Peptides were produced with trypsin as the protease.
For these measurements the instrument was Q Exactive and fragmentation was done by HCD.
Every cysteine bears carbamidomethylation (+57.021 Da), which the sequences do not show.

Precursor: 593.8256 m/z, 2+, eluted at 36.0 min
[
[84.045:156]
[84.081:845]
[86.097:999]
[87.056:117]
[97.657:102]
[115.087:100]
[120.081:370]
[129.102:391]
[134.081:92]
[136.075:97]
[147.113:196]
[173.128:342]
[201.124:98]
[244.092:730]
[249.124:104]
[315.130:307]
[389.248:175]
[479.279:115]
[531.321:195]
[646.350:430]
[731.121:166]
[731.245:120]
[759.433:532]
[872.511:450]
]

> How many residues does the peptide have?
Residues: 11.

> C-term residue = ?
Lysine, symbol K.

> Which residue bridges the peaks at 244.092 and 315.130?
A difference of 71.038 is observed; it matches alanine (A), residue mass 71.037.

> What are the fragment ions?
147.113 [y1], 389.248 [y2], 531.321 [y4], 646.350 [y5], 759.433 [y6], 872.511 [y7], 244.092 [b3], 315.130 [b4], 129.102 [y1-H2O], 84.081 [Imm-K-NH3], 86.097 [Imm-L/I]

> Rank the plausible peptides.
GDAALLDAAK[GG]K
Reliability: firm
Other possibilities: none close

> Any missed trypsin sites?
No missed cleavages.

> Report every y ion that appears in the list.
y1, y2, y4, y5, y6 and y7.

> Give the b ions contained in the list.
b3 and b4.